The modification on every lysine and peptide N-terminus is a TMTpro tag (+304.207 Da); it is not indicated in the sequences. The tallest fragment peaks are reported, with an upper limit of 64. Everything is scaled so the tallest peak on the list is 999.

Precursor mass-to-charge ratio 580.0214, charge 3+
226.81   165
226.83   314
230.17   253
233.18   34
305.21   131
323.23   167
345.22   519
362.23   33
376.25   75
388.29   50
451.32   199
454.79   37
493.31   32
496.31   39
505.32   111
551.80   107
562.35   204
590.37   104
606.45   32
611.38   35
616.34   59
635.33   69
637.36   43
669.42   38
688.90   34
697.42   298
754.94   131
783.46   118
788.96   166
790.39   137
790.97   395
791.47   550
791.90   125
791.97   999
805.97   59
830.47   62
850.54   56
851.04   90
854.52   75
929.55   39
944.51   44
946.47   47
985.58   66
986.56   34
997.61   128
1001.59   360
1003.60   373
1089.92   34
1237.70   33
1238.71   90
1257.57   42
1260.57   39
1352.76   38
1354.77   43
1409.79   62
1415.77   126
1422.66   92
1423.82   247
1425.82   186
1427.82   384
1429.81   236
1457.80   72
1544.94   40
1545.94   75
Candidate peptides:
#1 GKNTLGVDAVR 0.99
Mods: only the fixed ones
Elemental formula: C63[13C]14H134N18[15N]4O22
Theoretical neutral mass: 1737.0394 Da
Matched intensity: 17%
Cleavages seen: 7 of 10
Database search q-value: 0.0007
Precursor neutral mass: 1737.042 Da
Fragment ions: 305.21: tag ion, 345.22: y3, 362.23: b1, 454.79: b3²⁺, 496.31: b4-H2O²⁺, 505.32: b4²⁺, 590.37: b6²⁺, 616.34: y6, 688.90: y10²⁺, 697.42: b8²⁺, 830.47: y8, 944.51: y9, 1545.94: b10-H2O

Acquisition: Enzyme: trypsin. Spectra were acquired on Orbitrap Fusion Lumos.